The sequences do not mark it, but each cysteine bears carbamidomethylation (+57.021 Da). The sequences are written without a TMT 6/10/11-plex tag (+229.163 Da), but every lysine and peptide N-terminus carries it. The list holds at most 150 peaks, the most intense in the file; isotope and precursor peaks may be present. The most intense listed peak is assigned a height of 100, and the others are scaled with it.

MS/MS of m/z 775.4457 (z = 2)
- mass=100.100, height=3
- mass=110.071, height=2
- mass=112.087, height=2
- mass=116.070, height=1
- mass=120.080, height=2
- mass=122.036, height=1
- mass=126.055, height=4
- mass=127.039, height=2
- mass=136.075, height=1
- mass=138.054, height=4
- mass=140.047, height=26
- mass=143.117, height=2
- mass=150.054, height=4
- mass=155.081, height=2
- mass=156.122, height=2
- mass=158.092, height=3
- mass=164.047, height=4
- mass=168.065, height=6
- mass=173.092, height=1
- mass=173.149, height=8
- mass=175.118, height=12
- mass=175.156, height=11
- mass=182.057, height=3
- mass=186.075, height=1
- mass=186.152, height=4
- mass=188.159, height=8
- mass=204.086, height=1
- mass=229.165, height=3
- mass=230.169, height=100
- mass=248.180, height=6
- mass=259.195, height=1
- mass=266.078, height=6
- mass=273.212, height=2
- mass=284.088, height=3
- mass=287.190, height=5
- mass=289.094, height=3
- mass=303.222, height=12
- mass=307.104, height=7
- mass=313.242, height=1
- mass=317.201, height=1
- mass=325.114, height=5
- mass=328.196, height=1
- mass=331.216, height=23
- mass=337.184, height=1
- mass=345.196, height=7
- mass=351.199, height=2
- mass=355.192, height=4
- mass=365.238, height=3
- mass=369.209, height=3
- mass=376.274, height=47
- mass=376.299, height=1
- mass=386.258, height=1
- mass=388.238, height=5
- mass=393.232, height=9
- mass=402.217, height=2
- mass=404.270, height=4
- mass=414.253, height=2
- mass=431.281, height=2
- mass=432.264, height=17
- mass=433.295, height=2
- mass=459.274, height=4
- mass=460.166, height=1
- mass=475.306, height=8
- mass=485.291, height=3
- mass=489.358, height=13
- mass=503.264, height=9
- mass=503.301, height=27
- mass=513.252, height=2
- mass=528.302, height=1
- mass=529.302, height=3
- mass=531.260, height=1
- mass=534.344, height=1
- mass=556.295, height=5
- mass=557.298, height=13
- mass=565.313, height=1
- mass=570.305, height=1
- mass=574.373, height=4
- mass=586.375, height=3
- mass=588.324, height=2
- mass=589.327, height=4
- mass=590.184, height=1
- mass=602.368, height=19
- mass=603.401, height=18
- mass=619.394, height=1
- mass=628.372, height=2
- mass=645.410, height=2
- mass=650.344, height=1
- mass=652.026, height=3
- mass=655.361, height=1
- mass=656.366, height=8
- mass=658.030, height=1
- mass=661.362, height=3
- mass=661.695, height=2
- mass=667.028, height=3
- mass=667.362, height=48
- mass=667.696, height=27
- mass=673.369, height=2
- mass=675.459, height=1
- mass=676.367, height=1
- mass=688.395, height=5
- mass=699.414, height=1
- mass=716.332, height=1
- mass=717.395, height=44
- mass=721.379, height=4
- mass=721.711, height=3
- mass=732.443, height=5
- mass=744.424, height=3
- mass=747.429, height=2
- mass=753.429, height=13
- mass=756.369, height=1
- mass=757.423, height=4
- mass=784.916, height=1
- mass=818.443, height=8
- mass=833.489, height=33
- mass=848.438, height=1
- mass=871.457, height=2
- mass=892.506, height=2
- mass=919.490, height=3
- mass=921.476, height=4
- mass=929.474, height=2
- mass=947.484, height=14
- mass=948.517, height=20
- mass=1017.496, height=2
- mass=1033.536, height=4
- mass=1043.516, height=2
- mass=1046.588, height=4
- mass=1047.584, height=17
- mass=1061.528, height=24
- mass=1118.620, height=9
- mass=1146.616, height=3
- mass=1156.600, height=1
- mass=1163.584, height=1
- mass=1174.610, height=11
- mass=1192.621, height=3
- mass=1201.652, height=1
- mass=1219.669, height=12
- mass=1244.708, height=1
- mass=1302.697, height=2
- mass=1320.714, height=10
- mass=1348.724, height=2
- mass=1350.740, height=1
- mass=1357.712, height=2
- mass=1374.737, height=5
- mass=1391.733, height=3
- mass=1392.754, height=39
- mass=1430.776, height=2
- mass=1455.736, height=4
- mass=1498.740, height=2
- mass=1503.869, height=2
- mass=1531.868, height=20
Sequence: TTAVDTENIK, firm
Calculated monoisotopic mass: 1548.8765 Da | Explained intensity: 50% | Bond coverage: 9 of 9 | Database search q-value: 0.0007 | Protein's organism: Nematostella vectensis | Order taken from the database: none
Peak annotations: int. TA-H2O at 155.081, int. TA at 173.092, cleaved tag at 230.169, a_1 at 303.222, b_1 at 331.216, y_1 at 376.274, a_2 at 404.270, b_2-H2O at 414.253, b_2 at 432.264, int. DTEN at 460.166, a_3 at 475.306, b_3-H2O at 485.291, y_2 at 489.358, b_3 at 503.301, a_4 at 574.373, y_3-NH3 at 586.375, b_4 at 602.368, y_3 at 603.401, b_5 at 717.395, y_4 at 732.443, b_6 at 818.443, y_5 at 833.489, a_7 at 919.490, b_7-H2O at 929.474, b_7 at 947.484, y_6 at 948.517, a_8 at 1033.536, b_8-H2O at 1043.516, y_7 at 1047.584, b_8 at 1061.528, y_8 at 1118.620, a_9 at 1146.616, b_9-H2O at 1156.600, b_9 at 1174.610, y_9-H2O at 1201.652, y_9 at 1219.669

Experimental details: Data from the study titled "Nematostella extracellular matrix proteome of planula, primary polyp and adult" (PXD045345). The origin of the sample is Nematostella vectensis. Digestion enzyme: trypsin. Spectra were acquired on Q Exactive.